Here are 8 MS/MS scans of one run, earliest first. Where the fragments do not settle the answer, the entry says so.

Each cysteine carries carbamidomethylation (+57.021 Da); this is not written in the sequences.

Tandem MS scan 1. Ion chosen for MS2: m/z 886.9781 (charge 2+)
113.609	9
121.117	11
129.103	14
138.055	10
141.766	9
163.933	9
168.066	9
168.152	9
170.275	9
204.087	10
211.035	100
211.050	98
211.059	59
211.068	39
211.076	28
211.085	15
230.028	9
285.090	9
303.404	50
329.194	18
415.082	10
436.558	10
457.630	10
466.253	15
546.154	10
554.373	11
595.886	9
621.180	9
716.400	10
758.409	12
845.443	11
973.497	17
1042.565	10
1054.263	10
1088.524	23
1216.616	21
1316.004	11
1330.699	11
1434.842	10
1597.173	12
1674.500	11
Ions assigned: 329.194: y3 +GPR, 466.253: y4 +H, 716.400: y6 +LH, 845.443: y7 +E, 973.497: y8 +Q, 1088.524: y9 +D, 1216.616: y10 +K
Sequence: KQWLKDQELHHGPR via the M+1 peak
Confidence: 0.98
Modifications: none
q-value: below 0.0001

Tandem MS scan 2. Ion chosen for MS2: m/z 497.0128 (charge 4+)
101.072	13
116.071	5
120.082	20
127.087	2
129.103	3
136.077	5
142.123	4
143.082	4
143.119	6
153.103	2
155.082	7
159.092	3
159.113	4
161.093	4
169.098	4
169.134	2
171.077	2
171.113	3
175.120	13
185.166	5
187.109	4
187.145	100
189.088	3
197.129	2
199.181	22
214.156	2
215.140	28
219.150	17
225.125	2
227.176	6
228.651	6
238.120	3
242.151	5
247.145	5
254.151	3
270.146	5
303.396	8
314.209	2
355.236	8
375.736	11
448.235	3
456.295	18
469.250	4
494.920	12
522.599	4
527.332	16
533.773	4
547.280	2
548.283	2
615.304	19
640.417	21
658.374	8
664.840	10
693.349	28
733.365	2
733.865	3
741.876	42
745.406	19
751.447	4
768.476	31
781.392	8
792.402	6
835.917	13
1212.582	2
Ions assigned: 175.120: y1 +R, 547.280: y3 +WW, 781.392: y5 +PH, 469.250: y6^2 +R, 533.773: y7^2 +E, 615.304: y8^2 +Y, 664.840: y9^2 +V, 693.349: y10^2 +G, 741.876: y11^2 +P, 494.920: y11^3, 792.402: y12^2 +T, 835.917: y13^2 +S, 215.140: b2 +TL, 314.209: b3 +V, 1212.582: y8-NH3, 733.365: y11-NH3^2, 197.129: b2-H2O, 187.145: a2, 127.087: internal PG-CO, 155.082: internal PG, 159.113: internal VS-CO, 161.093: internal ST-CO, 169.098: internal VS-H2O, 171.077: internal ST-H2O, 187.109: internal VS, 189.088: internal ST, 254.151: internal PGV, 548.283: internal VYER, 136.077: immonium Y, 159.092: immonium W, 733.865: y11-NH3^2+i
Sequence: TLVSTPGVYERPHWWR via the M+1 peak
Confidence: 0.99
Modifications: none
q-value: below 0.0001

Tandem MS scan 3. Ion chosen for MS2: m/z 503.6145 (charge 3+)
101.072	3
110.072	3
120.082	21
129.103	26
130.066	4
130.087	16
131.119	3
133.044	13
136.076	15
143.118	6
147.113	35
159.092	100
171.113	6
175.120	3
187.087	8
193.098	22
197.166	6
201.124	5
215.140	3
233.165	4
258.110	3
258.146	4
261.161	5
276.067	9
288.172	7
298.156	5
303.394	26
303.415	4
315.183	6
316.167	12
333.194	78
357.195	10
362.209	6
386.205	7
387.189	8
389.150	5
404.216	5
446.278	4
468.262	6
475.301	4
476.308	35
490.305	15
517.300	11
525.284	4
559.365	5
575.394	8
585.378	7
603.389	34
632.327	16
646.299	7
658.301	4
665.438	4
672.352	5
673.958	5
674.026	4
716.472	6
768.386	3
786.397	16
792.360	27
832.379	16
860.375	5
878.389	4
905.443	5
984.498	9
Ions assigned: 147.113: y1 +K, 404.216: y3 +QE, 517.300: y4 +I, 632.327: y5 +D, 792.360: y6 +C, 905.443: y7 +L, 490.305: b4, 603.389: b5 +L, 716.472: b6 +L, 129.103: y1-H2O, 130.087: y1-NH3, 258.146: y2-H2O, 386.205: y3-H2O, 387.189: y3-NH3, 585.378: b5-H2O, 672.352: b11-H2O^2, 575.394: a5, 362.209: internal TLF, 389.150: internal LCD, 101.072: immonium Q, 120.082: immonium F, 133.044: immonium C(cam)
Sequence: KTLFLLCDIQEK via the M+1 peak
Confidence: 0.99
Modifications: only the fixed ones
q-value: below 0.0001

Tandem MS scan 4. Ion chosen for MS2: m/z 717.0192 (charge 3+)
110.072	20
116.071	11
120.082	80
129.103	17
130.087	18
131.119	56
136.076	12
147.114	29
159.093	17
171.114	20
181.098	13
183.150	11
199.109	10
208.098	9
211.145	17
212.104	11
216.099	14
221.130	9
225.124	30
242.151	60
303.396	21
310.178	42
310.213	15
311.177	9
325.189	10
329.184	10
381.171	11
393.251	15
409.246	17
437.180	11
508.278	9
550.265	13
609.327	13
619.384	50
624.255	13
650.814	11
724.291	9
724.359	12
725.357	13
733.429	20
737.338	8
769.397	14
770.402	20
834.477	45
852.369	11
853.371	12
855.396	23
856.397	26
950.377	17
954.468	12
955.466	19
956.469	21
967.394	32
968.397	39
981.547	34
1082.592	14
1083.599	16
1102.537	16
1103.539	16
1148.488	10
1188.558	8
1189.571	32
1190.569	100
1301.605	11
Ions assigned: 147.114: y1 +K, 310.178: y2 +Y, 409.246: y3 +V, 619.384: y5 +PL, 733.429: y6 +N, 834.477: y7 +T, 981.547: y8 +F, 1082.592: y9 +T, 381.171: b3 +WGH, 624.255: b5 +NE, 737.338: b6 +L, 852.369: b7 +D, 967.394: b8 +D, 129.103: y1-H2O, 130.087: y1-NH3, 950.377: b8-NH3, 310.213: internal PLV, 325.189: internal NPL, 110.072: immonium H, 120.082: immonium F, 136.076: immonium Y, 159.093: immonium W, 853.371: b7+i, 968.397: b8+i, 1083.599: y9+i
Sequence: WGHNELDDPTFTNPLVYK via the M+3 peak
Confidence: 0.99
Modifications: none
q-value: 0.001

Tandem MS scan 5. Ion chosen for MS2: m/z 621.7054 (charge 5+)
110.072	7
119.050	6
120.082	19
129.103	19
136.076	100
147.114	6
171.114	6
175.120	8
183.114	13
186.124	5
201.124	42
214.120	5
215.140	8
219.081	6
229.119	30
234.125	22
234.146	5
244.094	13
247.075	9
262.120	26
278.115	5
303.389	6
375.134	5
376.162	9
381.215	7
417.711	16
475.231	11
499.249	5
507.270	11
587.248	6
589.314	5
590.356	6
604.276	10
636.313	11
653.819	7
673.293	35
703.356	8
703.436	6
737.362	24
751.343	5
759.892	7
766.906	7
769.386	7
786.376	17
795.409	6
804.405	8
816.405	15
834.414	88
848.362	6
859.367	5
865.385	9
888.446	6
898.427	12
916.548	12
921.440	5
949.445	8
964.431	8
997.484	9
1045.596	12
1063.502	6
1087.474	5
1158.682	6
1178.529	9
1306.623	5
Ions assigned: 147.114: y1 +K, 234.146: y2 +S, 381.215: y3 +F, 589.314: y5 +HA, 804.405: y8 +SGA, 964.431: y9 +C, 1063.502: y10 +V, 1178.529: y11 +D, 1306.623: y12 +K, 653.819: y12^2, 703.356: y13^2 +V, 759.892: y14^2 +L, 795.409: y15^2 +A, 888.446: y17^2 +DA, 921.440: y26^3, 997.484: y28^3 +DL, 229.119: b2 +ID, 1087.474: b9, 129.103: y1-H2O, 201.124: a2, 244.094: internal GAD, 375.134: internal DVC, 110.072: immonium H, 120.082: immonium F, 136.076: immonium Y
Sequence: IDLSYDHENLGADAALVKDVCSGAHAFSK via the M+1 peak
Confidence: 0.99
Modifications: only the fixed ones
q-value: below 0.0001

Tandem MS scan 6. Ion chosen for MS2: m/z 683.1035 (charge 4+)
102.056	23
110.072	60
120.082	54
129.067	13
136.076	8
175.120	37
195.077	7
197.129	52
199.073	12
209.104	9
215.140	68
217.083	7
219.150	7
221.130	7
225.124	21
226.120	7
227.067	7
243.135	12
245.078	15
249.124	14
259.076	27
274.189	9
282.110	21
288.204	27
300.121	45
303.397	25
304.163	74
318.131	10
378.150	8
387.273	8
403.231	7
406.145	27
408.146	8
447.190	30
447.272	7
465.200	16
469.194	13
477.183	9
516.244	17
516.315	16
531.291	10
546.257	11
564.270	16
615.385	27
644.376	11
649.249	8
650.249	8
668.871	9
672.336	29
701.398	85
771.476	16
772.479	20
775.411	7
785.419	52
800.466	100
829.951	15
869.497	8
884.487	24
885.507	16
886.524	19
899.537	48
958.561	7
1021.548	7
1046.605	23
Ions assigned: 175.120: y1 +R, 304.163: y2 +E, 516.244: y4 +PD, 672.336: y6 +GV, 785.419: y7 +I, 884.487: y8 +V, 1021.548: y9 +H, 829.951: y15^2, 243.135: b2 +EI, 225.124: b2-H2O, 469.194: b4-H2O, 102.056: a1, 215.140: a2, 110.072: immonium H, 120.082: immonium F
Sequence: EIEDFLNAHPQVIEAHVIGVPDER via the M+2 peak
Confidence: 0.85
Modifications: none
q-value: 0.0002

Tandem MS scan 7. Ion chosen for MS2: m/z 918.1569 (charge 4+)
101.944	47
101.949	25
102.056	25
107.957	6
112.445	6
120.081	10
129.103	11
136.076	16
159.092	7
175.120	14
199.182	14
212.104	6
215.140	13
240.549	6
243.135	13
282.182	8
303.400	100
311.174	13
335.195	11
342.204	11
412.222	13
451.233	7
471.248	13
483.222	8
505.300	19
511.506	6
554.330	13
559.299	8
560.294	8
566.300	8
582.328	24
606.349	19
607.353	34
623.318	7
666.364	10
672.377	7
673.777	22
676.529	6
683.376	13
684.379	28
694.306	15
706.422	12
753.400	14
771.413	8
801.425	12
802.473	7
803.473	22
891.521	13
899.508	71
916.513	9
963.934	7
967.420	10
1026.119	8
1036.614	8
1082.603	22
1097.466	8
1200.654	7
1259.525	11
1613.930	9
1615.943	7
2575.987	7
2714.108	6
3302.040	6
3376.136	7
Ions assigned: 175.120: y1 +R, 694.306: y5, 967.420: y7 +SW, 1259.525: y9 +YE, 243.135: b2 +LE, 963.934: b16^2, 215.140: a2, 102.056: immonium E, 136.076: immonium Y, 159.092: immonium W
Sequence: LEEGEPPQHYYQEPQTPEQQYESWMEQMR via the M+2 peak
Confidence: 0.60

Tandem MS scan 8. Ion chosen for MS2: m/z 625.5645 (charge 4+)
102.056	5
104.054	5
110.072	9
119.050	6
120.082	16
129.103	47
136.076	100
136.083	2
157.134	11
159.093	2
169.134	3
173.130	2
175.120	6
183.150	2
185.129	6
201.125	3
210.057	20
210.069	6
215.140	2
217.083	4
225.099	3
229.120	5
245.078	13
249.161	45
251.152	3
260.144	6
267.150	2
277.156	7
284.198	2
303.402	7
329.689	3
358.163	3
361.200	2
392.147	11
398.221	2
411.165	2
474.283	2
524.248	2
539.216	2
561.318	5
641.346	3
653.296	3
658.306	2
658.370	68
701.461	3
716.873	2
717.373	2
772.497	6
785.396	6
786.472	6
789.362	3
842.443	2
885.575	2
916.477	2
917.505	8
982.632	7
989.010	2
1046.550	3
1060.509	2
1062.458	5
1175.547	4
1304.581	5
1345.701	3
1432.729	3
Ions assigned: 175.120: y1 +R, 361.200: y2 +W, 474.283: y3 +L, 561.318: y4 +S, 658.370: y5 +P, 329.689: y5^2, 786.472: y6 +K, 917.505: y7 +M, 1046.550: y8 +E, 1345.701: y11 +ADL, 1432.729: y12 +S, 716.873: y12^2, 785.396: y13^2 +H, 989.010: y16^2 +FFL, 277.156: b2 +YL, 641.346: y5-NH3, 524.248: b8-H2O^2, 1060.509: b18-NH3^2, 249.161: a2, 173.130: internal SL-CO, 201.125: internal SL, 217.083: internal DE-CO, 225.099: internal HS, 229.120: internal LD, 245.078: internal DE, 251.152: internal LH, 260.144: internal MK, 358.163: internal LDE, 392.147: internal DEF, 398.221: internal FLH, 411.165: internal HSAD, 539.216: internal DEFF, 102.056: immonium E, 104.054: immonium M, 110.072: immonium H, 120.082: immonium F, 136.076: immonium Y, 159.093: immonium W, 717.373: y12^2+i
Sequence: YLDEFFLHSADLEMKPSLWR via the M+2 peak
Confidence: 0.99
Modifications: none
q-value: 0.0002

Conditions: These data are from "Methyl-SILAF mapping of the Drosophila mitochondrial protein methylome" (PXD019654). The analysed material came from Drosophila melanogaster. Proteins were cut into peptides with trypsin. Tandem mass spectra were obtained by HCD.